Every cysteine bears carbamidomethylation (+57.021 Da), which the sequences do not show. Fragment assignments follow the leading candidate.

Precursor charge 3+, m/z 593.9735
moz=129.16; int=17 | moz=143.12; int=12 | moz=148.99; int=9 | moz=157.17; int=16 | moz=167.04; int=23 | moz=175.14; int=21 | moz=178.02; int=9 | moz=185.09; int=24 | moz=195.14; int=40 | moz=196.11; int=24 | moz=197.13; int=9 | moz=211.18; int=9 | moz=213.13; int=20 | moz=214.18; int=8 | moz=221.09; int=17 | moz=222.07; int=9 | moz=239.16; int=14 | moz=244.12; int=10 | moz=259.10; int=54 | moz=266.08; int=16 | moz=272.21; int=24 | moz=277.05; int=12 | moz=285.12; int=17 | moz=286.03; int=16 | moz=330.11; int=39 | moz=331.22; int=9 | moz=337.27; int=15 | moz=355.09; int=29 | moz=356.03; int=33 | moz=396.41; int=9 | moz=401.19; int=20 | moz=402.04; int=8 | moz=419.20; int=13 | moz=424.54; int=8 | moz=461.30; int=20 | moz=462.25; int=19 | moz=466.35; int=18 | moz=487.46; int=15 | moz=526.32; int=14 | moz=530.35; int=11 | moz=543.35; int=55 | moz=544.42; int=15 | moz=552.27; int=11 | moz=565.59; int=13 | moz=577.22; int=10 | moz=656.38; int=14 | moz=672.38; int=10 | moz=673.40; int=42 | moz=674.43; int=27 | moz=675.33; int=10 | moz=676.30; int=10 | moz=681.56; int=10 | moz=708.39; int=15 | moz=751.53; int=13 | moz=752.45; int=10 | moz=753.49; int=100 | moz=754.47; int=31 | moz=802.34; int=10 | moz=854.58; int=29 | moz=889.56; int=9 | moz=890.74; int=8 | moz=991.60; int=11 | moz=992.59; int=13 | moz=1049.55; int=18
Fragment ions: y(1) = 175.14, y(5) = 543.35, y(5)++ = 272.21, y(6) = 656.38, y(7) = 753.49, y(8) = 854.58, y(9) = 991.60, y(12)++ = 681.56, b(2) = 277.05, b(4) = 419.20, y(1)-H2O = 157.17, y(5)-NH3 = 526.32, b(2)-H2O = 259.10, b(3)-H2O = 330.11, b(4)-H2O = 401.19, y(5) M+1 = 544.42, y(7) M+1 = 754.47
Best hit: EM(+15.99)AAEIQHTPLPLTGR, 99%
Mods: oxidation on M2 | Molecular formula: C76H126N22O25S | Backbone bonds with an ion: 8 of 15 | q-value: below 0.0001 | Observed mass: 1778.899 Da | Order taken from the database: E1-M2, E5-Q7, P12-G15

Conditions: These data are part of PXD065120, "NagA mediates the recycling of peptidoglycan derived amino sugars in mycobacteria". The biological material was derived from Mycolicibacterium smegmatis. Conditions of this sample: material: whole cells; medium: Middlebrook 7H9; time: mid-exponential phase (OD600 0.8); genotype: wild type. Digestion: trypsin. Mass spectrometer: Orbitrap Fusion. Low-resolution MS/MS; allow 0.5 m/z on fragment masses.